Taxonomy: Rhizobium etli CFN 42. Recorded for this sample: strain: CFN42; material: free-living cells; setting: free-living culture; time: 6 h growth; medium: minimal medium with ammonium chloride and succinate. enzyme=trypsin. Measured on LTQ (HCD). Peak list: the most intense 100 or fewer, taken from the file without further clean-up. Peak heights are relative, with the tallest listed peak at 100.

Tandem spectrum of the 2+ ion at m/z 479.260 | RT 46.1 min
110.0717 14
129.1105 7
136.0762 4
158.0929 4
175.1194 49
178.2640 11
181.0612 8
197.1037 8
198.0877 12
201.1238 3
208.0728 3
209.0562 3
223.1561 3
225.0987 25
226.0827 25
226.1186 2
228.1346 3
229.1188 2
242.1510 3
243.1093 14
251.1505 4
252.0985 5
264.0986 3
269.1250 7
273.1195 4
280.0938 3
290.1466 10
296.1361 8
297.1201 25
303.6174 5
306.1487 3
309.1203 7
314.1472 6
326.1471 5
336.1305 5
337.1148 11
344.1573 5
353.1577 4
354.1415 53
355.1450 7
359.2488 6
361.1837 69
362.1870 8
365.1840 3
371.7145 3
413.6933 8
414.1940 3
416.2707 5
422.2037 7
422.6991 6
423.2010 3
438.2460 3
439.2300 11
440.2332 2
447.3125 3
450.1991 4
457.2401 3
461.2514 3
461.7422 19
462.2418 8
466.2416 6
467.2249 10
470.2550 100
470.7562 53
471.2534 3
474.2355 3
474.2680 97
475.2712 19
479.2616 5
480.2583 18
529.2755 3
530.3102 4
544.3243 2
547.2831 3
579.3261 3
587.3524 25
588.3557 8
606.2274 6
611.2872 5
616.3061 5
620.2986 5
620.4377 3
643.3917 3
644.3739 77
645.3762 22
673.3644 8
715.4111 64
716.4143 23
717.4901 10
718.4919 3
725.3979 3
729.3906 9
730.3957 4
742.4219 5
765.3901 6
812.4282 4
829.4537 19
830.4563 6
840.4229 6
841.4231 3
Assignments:
- 175.1194: y1 +R
- 290.1466: y2 +D
- 361.1837: y3 +A
- 474.2680: y4 +I
- 587.3524: y5 +L
- 644.3739: y6 +G
- 715.4111: y7 +A
- 829.4537: y8 +N
- 243.1093: b2 +QN
- 314.1472: b3 +A
- 158.0929: y1-NH3
- 273.1195: y2-NH3
- 344.1573: y3-NH3
- 457.2401: y4-NH3
- 812.4282: y8-NH3
- 225.0987: b2-H2O
- 226.0827: b2-NH3
- 296.1361: b3-H2O
- 297.1201: b3-NH3
- 353.1577: b4-H2O
- 354.1415: b4-NH3
- 466.2416: b5-H2O
- 467.2249: b5-NH3
- 579.3261: b6-H2O
- 765.3901: b8-H2O
- 470.2550: prec-H2O++
- 479.2616: prec++
- 242.1510: int(AGL)
- 355.1450: b4-NH3 iso1
- 362.1870: y3 iso1
- 470.7562: prec-H2O++ iso1
- 471.2534: prec-H2O++ iso2
- 475.2712: y4 iso1
- 588.3557: y5 iso1
- 645.3762: y6 iso1
- 716.4143: y7 iso1
- 830.4563: y8 iso1
Candidate sequences:
#1 QNAGLIADR, probability 0.99
Modifications: none
Elemental formula: C39H68N14O14
Calculated mass: 956.5039 Da
Backbone bonds with an ion: 8 of 8
Protein match: Protein RecA (recA, Q2K7T3)
Residues: 336-344
Species: Rhizobium etli
Order not shown by the fragments: none